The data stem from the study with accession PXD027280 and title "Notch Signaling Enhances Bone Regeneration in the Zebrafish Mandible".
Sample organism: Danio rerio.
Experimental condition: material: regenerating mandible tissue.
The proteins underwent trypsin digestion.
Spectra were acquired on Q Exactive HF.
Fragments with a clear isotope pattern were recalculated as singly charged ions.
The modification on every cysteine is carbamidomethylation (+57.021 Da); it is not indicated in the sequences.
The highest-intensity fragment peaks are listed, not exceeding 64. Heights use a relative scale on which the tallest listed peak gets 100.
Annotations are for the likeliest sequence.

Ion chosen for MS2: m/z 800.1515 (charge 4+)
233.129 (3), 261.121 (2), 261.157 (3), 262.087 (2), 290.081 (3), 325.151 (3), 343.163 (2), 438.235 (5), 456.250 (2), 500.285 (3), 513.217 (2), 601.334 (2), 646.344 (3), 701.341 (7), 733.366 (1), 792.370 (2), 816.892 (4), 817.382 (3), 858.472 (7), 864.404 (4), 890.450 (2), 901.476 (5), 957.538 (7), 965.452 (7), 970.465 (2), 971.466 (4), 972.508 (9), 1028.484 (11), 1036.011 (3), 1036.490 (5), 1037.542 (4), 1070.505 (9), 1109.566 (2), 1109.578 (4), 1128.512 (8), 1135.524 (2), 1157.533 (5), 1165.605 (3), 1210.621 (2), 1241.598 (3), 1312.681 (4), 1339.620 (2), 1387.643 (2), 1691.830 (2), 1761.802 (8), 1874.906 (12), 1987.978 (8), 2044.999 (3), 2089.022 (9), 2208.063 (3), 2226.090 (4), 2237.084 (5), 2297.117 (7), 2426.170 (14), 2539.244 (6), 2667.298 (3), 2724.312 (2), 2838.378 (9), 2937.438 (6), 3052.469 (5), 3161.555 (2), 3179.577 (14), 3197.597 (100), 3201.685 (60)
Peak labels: 261.157 [y2], 901.476 [y8], 972.508 [y9], 1109.566 [y10], 1210.621 [y11], 456.250 [b4], 970.465 [b9], 1241.598 [b11], 816.892 [b14++], 1761.802 [b15], 1874.906 [b16], 1987.978 [b17], 2089.022 [b18], 2226.090 [b19], 2297.117 [b20], 2426.170 [b21], 2539.244 [b22], 2667.298 [b23], 2724.312 [b24], 2838.378 [b25], 2937.438 [b26], 1036.011 [b18-H2O++], 1036.490 [b18-NH3++], 2208.063 [b19-H2O], 3197.597 [p]
Proposed peptide: RIGENAEAERDIYDELLTHAEIQGNVNK 0.99
Mods: none; Chemical formula: C135H217N41O49; Precursor error: +0.6 ppm; Share of listed intensity explained: 52%; Bond coverage: 16 of 27; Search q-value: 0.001; Source protein: IQGAP1 protein (iqgap1, A0A0F7C9F3); Species: Danio rerio; Neutral mass: 3196.577 Da; Residues whose order the peaks leave open: R1-E4, N5-E9, R10-D11, I12-D14, N27-K28